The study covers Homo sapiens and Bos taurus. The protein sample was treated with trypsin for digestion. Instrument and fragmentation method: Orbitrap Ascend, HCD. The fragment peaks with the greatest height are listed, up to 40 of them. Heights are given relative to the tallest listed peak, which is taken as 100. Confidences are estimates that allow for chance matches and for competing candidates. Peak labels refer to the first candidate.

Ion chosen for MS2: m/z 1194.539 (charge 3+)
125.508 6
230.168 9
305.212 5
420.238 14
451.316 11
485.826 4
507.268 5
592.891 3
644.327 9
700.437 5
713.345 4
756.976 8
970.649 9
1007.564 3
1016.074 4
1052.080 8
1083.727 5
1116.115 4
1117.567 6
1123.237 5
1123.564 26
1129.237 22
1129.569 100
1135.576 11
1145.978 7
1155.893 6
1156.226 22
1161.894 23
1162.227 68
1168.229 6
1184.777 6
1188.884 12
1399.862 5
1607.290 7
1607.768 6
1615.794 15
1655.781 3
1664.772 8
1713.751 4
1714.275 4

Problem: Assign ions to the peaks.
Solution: 451.316 [y_1], 970.649 [y_3], 485.826 [y_3²⁺], 1083.727 [y_4], 1184.777 [y_5], 592.891 [y_5²⁺], 1399.862 [y_7], 700.437 [y_7²⁺], 756.976 [y_8²⁺], 1016.074 [y_13²⁺], 1116.115 [y_15²⁺], 420.238 [b_1], 507.268 [b_2], 644.327 [b_3], 1007.564 [y_13-NH3²⁺], 713.345 [b_4-H3PO4], 1161.894 [precursor-H3PO4³⁺], 1188.884 [precursor-NH3³⁺], 305.212 [whole tag], 1162.227 [precursor-H3PO4³⁺+i]

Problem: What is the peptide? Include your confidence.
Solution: [+304.2071]-DSHS[+79.9663]S[+79.9663]EEDEASSQTDLSQTISK[+304.2071]K[+304.2071]
Estimated probability: 85%
Alternative assignments: anything else, probability 15%

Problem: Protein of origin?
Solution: Torsin-1A-interacting protein 1 (TOR1AIP1, Q5JTV8, Homo sapiens), residues 153 to 175.